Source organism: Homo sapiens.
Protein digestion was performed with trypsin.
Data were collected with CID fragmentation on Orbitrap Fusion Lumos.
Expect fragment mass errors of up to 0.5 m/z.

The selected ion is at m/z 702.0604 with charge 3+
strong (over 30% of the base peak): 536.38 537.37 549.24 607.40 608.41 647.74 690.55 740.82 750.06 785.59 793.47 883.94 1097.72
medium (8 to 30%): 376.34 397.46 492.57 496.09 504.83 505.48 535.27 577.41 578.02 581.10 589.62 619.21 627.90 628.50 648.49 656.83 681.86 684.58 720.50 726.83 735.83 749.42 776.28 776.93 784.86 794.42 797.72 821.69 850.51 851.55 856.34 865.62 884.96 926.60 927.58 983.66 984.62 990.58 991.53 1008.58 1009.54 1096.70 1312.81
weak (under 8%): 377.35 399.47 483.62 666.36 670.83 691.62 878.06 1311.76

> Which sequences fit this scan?
[TMT6plex]-VLINGAEGIGTGWAC[Carbamidomethyl]K[TMT6plex]
Est. probability: 0.99

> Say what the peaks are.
[(376.34, "y(1)"), (536.38, "y(2)"), (607.40, "y(3)"), (793.47, "y(4)"), (397.46, "y(4)^2"), (850.51, "y(5)"), (1008.58, "y(7)"), (504.83, "y(7)^2"), (399.47, "b(6)^2"), (926.60, "b(7)"), (983.66, "b(8)"), (492.57, "b(8)^2"), (1096.70, "b(9)"), (549.24, "b(9)^2"), (577.41, "b(10)^2"), (627.90, "b(11)^2"), (1311.76, "b(12)"), (749.42, "b(13)^2"), (784.86, "b(14)^2"), (990.58, "y(7)-H2O"), (991.53, "y(7)-NH3"), (483.62, "b(8)-H2O^2"), (377.35, "y(1) iso1"), (537.37, "y(2) iso1"), (608.41, "y(3) iso1"), (851.55, "y(5) iso1")]

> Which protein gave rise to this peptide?
DNA topoisomerase 2-beta (TOP2B, Q02880), residues 869 to 884.

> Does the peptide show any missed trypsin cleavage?
No site was missed.

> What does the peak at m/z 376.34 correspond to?
Assignment for m/z 376.34: y(1), i.e. the last residue (K), charge 1+.

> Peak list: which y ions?
y1, y2, y3, y4, y5 and y7.